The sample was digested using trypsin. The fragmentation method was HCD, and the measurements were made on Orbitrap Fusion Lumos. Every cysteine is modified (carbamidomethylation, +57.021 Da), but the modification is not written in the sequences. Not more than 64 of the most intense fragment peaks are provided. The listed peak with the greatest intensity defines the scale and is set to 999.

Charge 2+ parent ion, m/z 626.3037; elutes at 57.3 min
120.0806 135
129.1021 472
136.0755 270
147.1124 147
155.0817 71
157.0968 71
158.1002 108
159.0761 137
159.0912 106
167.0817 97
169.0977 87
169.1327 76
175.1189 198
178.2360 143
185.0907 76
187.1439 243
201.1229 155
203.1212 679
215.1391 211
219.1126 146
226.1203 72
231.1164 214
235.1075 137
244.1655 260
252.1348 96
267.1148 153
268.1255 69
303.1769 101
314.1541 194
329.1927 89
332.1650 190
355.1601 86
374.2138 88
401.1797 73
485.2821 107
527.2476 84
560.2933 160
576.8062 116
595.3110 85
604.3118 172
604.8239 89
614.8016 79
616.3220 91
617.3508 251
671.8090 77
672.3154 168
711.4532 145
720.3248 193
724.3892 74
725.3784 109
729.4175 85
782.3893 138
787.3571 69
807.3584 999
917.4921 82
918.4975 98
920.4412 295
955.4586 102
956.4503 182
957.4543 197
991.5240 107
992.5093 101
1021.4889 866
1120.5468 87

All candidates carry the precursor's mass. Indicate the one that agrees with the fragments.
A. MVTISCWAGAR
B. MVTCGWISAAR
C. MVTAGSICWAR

It is A, MVTISCWAGAR. Series b and y, matched ions: 11 for A, 6 for B and 6 for C.

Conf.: 0.99
Annotated peaks: 175.12 is y1 +R, 303.18 is y3 +GA, 374.21 is y4 +A, 560.29 is y5 +W, 720.32 is y6 +C, 807.36 is y7 +S, 920.44 is y8 +I, 1021.49 is y9 +T, 1120.55 is y10 +V, 231.12 is b2 +MV, 332.17 is b3 +T, 314.15 is b3-H2O, 203.12 is a2, 187.14 is TI-CO internal, 201.12 is VT internal, 215.14 is TI internal, 159.09 is imm(W)